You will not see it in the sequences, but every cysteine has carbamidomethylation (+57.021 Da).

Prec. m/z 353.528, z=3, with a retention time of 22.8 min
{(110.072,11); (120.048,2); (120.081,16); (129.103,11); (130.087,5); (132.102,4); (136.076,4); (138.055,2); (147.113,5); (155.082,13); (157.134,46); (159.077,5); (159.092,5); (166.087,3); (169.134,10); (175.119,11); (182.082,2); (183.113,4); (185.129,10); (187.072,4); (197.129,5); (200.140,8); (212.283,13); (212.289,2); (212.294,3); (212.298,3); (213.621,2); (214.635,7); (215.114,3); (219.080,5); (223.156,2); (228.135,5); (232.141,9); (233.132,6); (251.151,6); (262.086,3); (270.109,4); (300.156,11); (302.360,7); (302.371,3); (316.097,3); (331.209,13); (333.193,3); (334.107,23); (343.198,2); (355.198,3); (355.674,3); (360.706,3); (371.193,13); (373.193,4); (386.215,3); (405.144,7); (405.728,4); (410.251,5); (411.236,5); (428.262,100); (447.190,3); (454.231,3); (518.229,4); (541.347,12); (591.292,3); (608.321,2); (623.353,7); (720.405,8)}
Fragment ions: 175.119 y1 +R, 232.141 y2 +G, 331.209 y3 +V, 428.262 y4 +P, 214.635 y4 2+, 541.347 y5 +I, 185.129 b2 +AI, 300.156 b3 +D, 371.193 b4 +A, 518.229 b5 +M[+15.9949], 215.114 y2-NH3, 410.251 y4-H2O, 411.236 y4-NH3, 454.231 b5-CH4SO, 157.134 a2, 343.198 a4, 159.077 DA-CO internal, 169.134 PV-CO internal, 187.072 DA internal, 197.129 PV internal, 219.080 AM[+15.9949] internal, 334.107 DAM[+15.9949] internal, 447.190 IDAM[+15.9949] internal
Peptide candidates:
1. AIDAM[+15.9949]IPVGR (almost certain, 99%)
PTMs: oxidation on M5
Elemental formula: C45H79N13O14S
Theoretical neutral mass: 1057.5590 Da
Cleavages seen: 8 of 9
Source protein: ATP synthase subunit alpha 2 (atpA2, Q5ZR99)
Taxon: Legionella pneumophila
Residues the ladder does not order: A1-I2

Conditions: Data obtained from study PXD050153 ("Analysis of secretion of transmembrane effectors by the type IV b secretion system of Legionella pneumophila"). This one is from Legionella pneumophila. The study asks how transmembrane-domain effectors of Legionella pneumophila are secreted by the type IVb (Dot/Icm) secretion system. Bacterial crude membranes were separated on a sucrose density gradient into 12 fractions, and fractions were analysed by in-gel digestion and LC-MS/MS to profile effector localisation. Some inner membrane samples were urea-extracted before analysis. Protease for the digest: trypsin. Run on Q Exactive, fragmented with HCD.